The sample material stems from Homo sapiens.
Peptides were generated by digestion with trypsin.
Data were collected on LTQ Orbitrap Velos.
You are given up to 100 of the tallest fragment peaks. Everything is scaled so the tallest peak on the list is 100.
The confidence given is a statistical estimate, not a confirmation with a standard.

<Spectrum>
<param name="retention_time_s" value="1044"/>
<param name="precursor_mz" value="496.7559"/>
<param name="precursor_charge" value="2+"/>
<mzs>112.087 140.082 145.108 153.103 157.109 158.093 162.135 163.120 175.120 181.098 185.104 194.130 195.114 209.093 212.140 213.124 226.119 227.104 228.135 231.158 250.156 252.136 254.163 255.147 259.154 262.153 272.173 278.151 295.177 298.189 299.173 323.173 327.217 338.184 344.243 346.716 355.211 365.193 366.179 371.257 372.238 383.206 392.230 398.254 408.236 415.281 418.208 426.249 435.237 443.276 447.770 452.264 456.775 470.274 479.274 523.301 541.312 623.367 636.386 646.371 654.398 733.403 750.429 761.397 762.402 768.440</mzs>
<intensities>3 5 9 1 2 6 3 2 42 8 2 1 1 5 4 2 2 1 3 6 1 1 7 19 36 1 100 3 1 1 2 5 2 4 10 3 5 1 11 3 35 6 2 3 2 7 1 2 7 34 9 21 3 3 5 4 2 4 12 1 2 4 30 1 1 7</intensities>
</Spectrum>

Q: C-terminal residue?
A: The residue is arginine (R).

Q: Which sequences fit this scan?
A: (itraq4)-NLAPT(ph)PR - almost certain

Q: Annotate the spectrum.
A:
immonium R-NH3 112.087
intact tag 145.108
y1-H2O+ 157.109
y1-NH3+ 158.093
y1+ 175.120
a1+ 231.158
y2-H2O+ 254.163
y2-NH3+ 255.147
b1+ 259.154
y5-H3PO4++ 262.153
y2+ 272.173
a2+ 344.243
b2-NH3+ 355.211
b2+ 372.238
a3+ 415.281
b3-NH3+ 426.249
b3+ 443.276
parent-H3PO4++ 447.770
y4-H3PO4+ 452.264
b4-NH3+ 523.301
b5-H3PO4+ 623.367
y6-H3PO4+ 636.386

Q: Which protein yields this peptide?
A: Interferon regulatory factor 2-binding protein 1 (IRF2BP1, Q8IU81), residues 373 to 379.

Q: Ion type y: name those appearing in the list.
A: y1 and y2.

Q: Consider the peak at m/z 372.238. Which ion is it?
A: m/z 372.238 represents b2+, namely the first 2 residues (NL), charge 1+.